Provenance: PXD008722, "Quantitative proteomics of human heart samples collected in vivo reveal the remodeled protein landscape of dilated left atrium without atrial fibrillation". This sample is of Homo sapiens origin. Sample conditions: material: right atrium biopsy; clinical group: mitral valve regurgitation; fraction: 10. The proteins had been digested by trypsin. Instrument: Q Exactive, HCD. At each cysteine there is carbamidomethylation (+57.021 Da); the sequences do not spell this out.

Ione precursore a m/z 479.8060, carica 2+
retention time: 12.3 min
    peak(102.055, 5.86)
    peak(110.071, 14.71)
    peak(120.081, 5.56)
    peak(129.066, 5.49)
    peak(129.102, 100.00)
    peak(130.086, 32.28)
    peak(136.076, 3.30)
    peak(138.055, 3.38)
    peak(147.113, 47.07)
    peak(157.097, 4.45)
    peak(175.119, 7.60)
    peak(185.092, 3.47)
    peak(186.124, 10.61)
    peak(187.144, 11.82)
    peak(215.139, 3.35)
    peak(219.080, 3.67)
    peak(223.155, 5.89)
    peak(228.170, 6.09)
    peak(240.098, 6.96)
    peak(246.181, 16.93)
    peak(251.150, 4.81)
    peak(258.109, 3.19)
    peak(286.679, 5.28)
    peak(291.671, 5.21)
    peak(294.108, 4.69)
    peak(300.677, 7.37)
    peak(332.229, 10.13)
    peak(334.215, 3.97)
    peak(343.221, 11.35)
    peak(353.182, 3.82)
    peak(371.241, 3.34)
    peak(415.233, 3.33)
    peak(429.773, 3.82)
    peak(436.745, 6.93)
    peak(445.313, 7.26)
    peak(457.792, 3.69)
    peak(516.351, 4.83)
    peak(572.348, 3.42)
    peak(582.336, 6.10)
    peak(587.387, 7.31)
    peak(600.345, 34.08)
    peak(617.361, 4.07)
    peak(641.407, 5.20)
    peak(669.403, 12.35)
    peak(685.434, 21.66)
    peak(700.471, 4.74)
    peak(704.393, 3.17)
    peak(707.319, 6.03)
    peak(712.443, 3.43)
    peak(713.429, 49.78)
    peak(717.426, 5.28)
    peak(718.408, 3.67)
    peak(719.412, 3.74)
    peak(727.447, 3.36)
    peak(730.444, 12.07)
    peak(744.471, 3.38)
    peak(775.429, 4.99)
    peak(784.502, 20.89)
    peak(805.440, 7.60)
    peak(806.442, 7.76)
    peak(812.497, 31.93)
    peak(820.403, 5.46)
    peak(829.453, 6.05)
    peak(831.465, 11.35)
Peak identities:
129.10,y1-H2O
130.09,y1-NH3
147.11,y1
187.14,a2
215.14,b2
228.17,y2-H2O
246.18,y2
291.67,b5-H2O++
300.68,b5++
371.24,b3
572.35,a5
582.34,b5-H2O
600.35,b5
685.43,a6
713.43,b6
727.45,y6-NH3
744.47,y6
784.50,a7
812.50,b7
Matches: {"TIRQTIVK": "high, 98%"}
PTMs: none
Elemental formula: C42H79N13O12
Calculated mass: 957.5971 Da
Share of listed intensity explained: 60%
Backbone bonds with an ion: 5 of 7
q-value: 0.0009
Protein match: Syntaxin-4 (STX4, Q12846)
Position in protein: 47-54
Organism: Homo sapiens